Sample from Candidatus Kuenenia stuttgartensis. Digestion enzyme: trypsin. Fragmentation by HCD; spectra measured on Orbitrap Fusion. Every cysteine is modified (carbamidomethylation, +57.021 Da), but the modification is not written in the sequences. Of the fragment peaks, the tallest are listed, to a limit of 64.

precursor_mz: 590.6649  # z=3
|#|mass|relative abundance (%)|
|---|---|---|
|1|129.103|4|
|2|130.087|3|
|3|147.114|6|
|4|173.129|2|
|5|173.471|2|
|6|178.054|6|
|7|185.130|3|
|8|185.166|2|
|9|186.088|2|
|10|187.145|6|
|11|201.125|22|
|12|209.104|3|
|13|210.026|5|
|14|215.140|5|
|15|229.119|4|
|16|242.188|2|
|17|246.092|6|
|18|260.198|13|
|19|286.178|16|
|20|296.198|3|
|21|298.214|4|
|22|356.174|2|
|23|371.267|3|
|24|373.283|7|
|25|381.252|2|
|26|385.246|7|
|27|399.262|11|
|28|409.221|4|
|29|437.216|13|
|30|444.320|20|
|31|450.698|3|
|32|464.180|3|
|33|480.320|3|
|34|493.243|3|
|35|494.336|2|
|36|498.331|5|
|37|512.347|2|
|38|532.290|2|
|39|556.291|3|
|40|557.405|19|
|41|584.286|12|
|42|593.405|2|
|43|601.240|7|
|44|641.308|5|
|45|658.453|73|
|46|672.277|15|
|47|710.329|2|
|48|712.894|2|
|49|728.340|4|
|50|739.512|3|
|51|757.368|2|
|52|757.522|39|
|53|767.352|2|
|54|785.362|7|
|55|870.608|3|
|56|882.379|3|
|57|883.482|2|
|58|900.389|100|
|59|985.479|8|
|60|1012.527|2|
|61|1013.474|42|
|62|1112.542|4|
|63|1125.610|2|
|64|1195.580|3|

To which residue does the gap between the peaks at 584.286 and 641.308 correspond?
The gap equals 57.022 and corresponds to glycine (G), which has a residue mass of 57.021.

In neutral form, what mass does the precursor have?
Computed: 1768.973 Da. Method: (m/z − 1.00728) × 3.

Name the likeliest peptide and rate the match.
1. DIAHFGSGDIVTIAILK: 99%

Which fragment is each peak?
m/z 147.114: y1
m/z 260.198: y2
m/z 373.283: y3
m/z 187.145: y3++
m/z 444.320: y4
m/z 557.405: y5
m/z 658.453: y6
m/z 757.522: y7
m/z 870.608: y8
m/z 229.119: b2
m/z 437.216: b4
m/z 584.286: b5
m/z 641.308: b6
m/z 728.340: b7
m/z 785.362: b8
m/z 900.389: b9
m/z 450.698: b9++
m/z 1013.474: b10
m/z 1112.542: b11
m/z 129.103: y1-H2O
m/z 130.087: y1-NH3
m/z 242.188: y2-H2O
m/z 739.512: y7-H2O
m/z 710.329: b7-H2O
m/z 767.352: b8-H2O
m/z 882.379: b9-H2O
m/z 1195.580: b12-H2O
m/z 201.125: a2
m/z 409.221: a4
m/z 556.291: a5
m/z 757.368: a8
m/z 985.479: a10
m/z 185.130: internal IA
m/z 209.104: internal AH
m/z 215.140: internal TI
m/z 286.178: internal TIA
m/z 298.214: internal IAI
m/z 356.174: internal AHF
m/z 385.246: internal VTIA
m/z 399.262: internal TIAI
Looks chimeric with: MNVGQILETHLGWAAK (3+, m/z 589.98): b2 246.092, y5 532.290, y8 883.482, y9 1012.527, y10 1125.610